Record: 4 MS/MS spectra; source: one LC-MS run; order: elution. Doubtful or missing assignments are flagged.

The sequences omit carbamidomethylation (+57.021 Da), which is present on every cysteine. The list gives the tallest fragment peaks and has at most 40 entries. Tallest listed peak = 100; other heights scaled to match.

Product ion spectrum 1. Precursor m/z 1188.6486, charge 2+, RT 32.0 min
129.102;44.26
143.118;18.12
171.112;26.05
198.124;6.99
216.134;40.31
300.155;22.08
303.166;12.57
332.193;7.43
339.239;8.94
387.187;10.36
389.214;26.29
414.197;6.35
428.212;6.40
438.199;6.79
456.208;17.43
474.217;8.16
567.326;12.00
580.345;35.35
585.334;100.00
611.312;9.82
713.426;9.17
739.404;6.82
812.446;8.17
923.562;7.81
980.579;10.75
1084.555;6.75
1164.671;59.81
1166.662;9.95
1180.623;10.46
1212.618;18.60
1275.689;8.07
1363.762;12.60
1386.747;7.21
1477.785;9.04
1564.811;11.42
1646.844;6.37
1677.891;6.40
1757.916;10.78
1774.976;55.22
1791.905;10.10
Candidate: AVESSKPLSNAQPSGPLKPVGNAK
Estimated probability: 99%
What each peak is: 129.102 -> y(1)-H2O; 143.118 -> a(2); 171.112 -> b(2); 198.124 -> int(SK-H2O); 216.134 -> int(SK); 300.155 -> b(3); 303.166 -> int(SSK); 332.193 -> y(3); 339.239 -> int(KPL); 387.187 -> b(4); 389.214 -> y(4); 456.208 -> b(5)-H2O; 474.217 -> b(5); 580.345 -> int(PSGPLK); 585.334 -> y(6); 611.312 -> int(PLSNAQ); 713.426 -> y(7); 739.404 -> y(15)^2; 812.446 -> b(8); 923.562 -> y(9); 980.579 -> y(10); 1084.555 -> b(11); 1164.671 -> y(12); 1212.618 -> b(12); 1275.689 -> y(13)-NH3; 1363.762 -> y(14); 1646.844 -> b(17)-NH3; 1774.976 -> y(18)

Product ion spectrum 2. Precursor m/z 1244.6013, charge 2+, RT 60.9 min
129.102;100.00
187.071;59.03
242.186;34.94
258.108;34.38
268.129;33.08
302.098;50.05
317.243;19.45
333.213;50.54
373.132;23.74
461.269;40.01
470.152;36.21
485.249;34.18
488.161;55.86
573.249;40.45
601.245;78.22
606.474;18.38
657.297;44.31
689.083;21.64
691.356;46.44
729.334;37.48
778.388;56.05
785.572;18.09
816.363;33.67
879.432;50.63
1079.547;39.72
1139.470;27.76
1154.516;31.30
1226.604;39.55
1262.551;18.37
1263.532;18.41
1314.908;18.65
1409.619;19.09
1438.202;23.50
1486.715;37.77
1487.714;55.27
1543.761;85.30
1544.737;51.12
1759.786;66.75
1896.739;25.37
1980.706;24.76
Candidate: GEADDLKSEGPYFSLTSTEQSVK
Estimated probability: 90%
What each peak is: 129.102 -> y(1)-H2O; 187.071 -> b(2); 242.186 -> int(LK); 258.108 -> b(3); 302.098 -> int(ADD); 333.213 -> y(3); 373.132 -> b(4); 461.269 -> y(4); 470.152 -> b(5)-H2O; 488.161 -> b(5); 573.249 -> a(6); 601.245 -> b(6); 691.356 -> y(6); 729.334 -> b(7); 778.388 -> y(7); 816.363 -> b(8); 879.432 -> y(8); 1079.547 -> y(10); 1226.604 -> y(11); 1262.551 -> b(12); 1409.619 -> b(13); 1486.715 -> y(13); 1487.714 -> y(13) 13C; 1543.761 -> y(14)

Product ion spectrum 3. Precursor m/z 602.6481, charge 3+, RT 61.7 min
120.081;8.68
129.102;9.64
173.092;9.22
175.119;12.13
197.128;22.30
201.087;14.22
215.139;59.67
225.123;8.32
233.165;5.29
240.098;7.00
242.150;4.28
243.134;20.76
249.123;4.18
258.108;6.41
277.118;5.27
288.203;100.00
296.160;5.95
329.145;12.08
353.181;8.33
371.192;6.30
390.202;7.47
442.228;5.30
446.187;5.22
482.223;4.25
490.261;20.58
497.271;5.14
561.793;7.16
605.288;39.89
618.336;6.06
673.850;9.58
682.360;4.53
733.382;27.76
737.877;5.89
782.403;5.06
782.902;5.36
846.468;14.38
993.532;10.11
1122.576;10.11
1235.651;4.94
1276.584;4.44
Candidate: ELAEQLEFIKN(deam)SDIR
Estimated probability: 99%
What each peak is: 120.081 -> imm. F; 173.092 -> int(AE-CO); 175.119 -> y(1); 201.087 -> int(AE); 215.139 -> a(2); 225.123 -> b(2)-H2O; 240.098 -> int(EQ-H2O); 242.150 -> int(QL); 243.134 -> b(2); 249.123 -> int(EF-CO); 258.108 -> int(EQ); 277.118 -> int(EF); 288.203 -> y(2); 296.160 -> b(3)-H2O; 329.145 -> int(AEQ); 353.181 -> int(EQL-H2O); 371.192 -> int(EQL); 390.202 -> int(LEF); 442.228 -> int(LAEQ); 446.187 -> int(KN(deam)SD); 490.261 -> y(4); 497.271 -> y(8)^2; 561.793 -> y(9)^2; 605.288 -> y(5); 618.336 -> y(10)^2; 673.850 -> y(11)-NH3^2; 682.360 -> y(11)^2; 733.382 -> y(6); 737.877 -> y(12)-H2O^2; 782.403 -> y(13)^2; 782.902 -> y(13)^2 13C; 846.468 -> y(7); 993.532 -> y(8); 1122.576 -> y(9); 1235.651 -> y(10)

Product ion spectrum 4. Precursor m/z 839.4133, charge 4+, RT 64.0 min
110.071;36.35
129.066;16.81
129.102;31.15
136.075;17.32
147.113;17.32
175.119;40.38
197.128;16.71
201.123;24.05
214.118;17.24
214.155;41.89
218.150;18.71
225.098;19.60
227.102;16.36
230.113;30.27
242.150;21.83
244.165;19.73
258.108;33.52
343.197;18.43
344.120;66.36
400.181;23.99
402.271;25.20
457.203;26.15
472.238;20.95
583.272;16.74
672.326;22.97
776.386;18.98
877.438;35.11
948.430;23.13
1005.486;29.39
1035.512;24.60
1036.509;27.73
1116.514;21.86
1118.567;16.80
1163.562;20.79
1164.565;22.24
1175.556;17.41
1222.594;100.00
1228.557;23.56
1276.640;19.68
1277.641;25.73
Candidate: QLTQELSVSHAQQEYLEN(deam)HIQTQSSALDR
Estimated probability: 25%
Lower-ranked matches: QLTQELSVSHAQ(deam)QEYLENHIQTQSSALDR - 25%; QLTQELSVSHAQQ(deam)EYLENHIQTQSSALDR - 20%; QLTQELSVSHAQQEYLENHIQTQSSALDR selected as M+1 - 10%; other - 20%
What each peak is for the first candidate: 110.071 -> imm. H; 136.075 -> imm. Y; 175.119 -> y(1); 214.155 -> a(2); 242.150 -> b(2); 343.197 -> b(3); 457.203 -> int(AQQE); 472.238 -> int(LTQE); 583.272 -> b(5)-NH3; 776.386 -> y(7); 877.438 -> y(8); 1005.486 -> y(9); 1116.514 -> y(19)^2; 1118.567 -> y(10); 1175.556 -> b(20)^2; 1228.557 -> y(21)^2

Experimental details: The sample originates from Homo sapiens. Experimental condition: clinical group: histologically normal; time: adult; material: prostate; extract: basic reversed-phase peptide fractionation; method: basic reversed-phase fractionation, LTQ Orbitrap Elite; fraction: 05. The peptides result from digestion with trypsin. The fragmentation method was HCD.